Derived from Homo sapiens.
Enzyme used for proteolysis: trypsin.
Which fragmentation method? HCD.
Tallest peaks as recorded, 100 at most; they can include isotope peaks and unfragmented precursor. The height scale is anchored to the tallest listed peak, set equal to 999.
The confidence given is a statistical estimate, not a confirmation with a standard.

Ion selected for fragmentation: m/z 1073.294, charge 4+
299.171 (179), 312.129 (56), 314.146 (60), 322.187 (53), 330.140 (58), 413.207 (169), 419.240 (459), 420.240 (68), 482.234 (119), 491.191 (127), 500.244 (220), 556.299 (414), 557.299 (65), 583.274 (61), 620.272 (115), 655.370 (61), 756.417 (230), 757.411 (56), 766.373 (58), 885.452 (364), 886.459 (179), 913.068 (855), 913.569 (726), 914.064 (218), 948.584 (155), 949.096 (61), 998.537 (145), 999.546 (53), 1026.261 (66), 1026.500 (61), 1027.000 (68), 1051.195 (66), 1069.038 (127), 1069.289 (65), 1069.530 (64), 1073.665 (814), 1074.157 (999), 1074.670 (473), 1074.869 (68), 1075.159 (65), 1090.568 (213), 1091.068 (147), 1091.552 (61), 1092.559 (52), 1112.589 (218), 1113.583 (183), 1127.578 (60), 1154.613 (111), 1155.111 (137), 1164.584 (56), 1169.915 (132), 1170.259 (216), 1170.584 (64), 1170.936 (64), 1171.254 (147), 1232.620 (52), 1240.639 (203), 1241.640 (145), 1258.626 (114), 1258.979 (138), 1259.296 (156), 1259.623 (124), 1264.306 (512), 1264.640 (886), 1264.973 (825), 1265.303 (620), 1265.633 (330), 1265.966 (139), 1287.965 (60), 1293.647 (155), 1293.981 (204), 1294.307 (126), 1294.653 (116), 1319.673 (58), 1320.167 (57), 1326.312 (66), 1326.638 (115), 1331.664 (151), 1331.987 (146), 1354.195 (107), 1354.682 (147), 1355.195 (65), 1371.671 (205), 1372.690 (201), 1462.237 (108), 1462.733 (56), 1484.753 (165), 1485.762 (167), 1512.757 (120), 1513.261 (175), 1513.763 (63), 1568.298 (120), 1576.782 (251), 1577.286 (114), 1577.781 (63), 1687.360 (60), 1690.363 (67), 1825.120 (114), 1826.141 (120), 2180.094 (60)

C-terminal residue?
It is arginine (R).

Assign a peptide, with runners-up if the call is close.
* VAQNSPSVENIQTSQAEQAKPLQEDILMQNIETVHPFR (99%)

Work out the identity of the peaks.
[(322.187, "y(2)"), (419.240, "y(3)"), (556.299, "y(4)"), (655.370, "y(5)"), (756.417, "y(6)"), (885.452, "y(7)"), (998.537, "y(8)"), (1112.589, "y(9)"), (1240.639, "y(10)"), (1371.671, "y(11)"), (1484.753, "y(12)"), (2180.094, "y(18)"), (1090.568, "y(18)++"), (1154.613, "y(19)++"), (1354.195, "y(23)++"), (1051.195, "y(27)+++"), (1169.915, "y(30)+++"), (1264.306, "y(33)+++"), (299.171, "b(3)"), (413.207, "b(4)"), (500.244, "b(5)"), (1026.500, "b(10)"), (482.234, "b(5)-H2O"), (766.373, "b(8)-NH3"), (1069.038, "precursor-NH3++++"), (312.129, "internal QNS-H2O"), (314.146, "internal AQN"), (330.140, "internal QNS"), (583.274, "internal PLQED"), (420.240, "y(3) iso1"), (557.299, "y(4) iso1"), (886.459, "y(7) iso1"), (999.546, "y(8) iso1"), (1069.289, "precursor-NH3++++ iso1"), (1091.068, "y(18)++ iso1"), (1113.583, "y(9) iso1"), (1155.111, "y(19)++ iso1"), (1170.259, "y(30)+++ iso1"), (1170.584, "y(30)+++ iso2"), (1241.640, "y(10) iso1"), (1264.640, "y(33)+++ iso1"), (1264.973, "y(33)+++ iso2"), (1265.303, "y(33)+++ iso3"), (1485.762, "y(12) iso1")]

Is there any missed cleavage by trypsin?
No, none.

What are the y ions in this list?
y2, y3, y4, y5, y6, y7, y8, y9, y10, y11, y12, y18, y19, y23, y27, y30 and y33.

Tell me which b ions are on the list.
b3, b4, b5 and b10.